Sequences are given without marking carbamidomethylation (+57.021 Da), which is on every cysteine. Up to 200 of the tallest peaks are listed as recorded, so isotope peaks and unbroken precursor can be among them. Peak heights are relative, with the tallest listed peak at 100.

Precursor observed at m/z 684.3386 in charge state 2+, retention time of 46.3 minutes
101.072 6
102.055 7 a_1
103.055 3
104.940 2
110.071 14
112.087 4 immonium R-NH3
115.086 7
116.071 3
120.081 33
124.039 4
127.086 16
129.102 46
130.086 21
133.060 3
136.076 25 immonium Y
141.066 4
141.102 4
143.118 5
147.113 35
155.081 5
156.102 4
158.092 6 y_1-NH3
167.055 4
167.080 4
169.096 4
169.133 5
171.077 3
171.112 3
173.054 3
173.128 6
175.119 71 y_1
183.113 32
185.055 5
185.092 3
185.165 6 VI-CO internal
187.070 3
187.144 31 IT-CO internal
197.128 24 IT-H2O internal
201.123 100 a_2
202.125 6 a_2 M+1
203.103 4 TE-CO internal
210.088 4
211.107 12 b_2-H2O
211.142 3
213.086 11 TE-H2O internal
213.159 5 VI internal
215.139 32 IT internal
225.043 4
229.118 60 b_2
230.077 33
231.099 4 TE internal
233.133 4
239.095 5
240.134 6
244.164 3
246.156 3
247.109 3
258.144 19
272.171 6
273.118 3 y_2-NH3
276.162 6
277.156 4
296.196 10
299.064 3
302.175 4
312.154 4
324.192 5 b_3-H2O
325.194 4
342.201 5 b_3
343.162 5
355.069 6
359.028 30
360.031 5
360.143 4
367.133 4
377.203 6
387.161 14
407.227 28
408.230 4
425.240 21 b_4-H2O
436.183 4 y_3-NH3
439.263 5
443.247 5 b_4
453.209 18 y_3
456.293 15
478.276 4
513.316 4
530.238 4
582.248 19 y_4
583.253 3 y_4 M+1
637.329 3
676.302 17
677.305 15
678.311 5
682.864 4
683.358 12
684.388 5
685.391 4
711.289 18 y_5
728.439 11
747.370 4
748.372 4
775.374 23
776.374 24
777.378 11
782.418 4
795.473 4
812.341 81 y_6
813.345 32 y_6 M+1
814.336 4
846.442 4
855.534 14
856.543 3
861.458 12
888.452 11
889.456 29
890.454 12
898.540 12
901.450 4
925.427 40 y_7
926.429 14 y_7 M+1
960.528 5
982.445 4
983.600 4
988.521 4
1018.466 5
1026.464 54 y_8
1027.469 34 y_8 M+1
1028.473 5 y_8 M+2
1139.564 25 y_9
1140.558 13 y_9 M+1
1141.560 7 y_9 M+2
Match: EVITITEEYDR - 99%
Mods: none | Molecular formula: C59H94N14O23 | Calculated monoisotopic mass: 1366.6616 Da | Precursor error: +0.7 ppm | Bonds covered: 8 of 10 | Precursor neutral mass: 1366.663 Da | Order not shown by the fragments: E1-V2, Y9-D10

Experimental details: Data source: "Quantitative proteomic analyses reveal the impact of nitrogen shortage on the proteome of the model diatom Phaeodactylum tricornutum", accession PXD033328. Source organism: Phaeodactylum tricornutum. Sample details: strain: Pt1 CCMP2561; material: cells; time: 7 days. Protease for the digest: trypsin. Acquired on Q Exactive HF with HCD.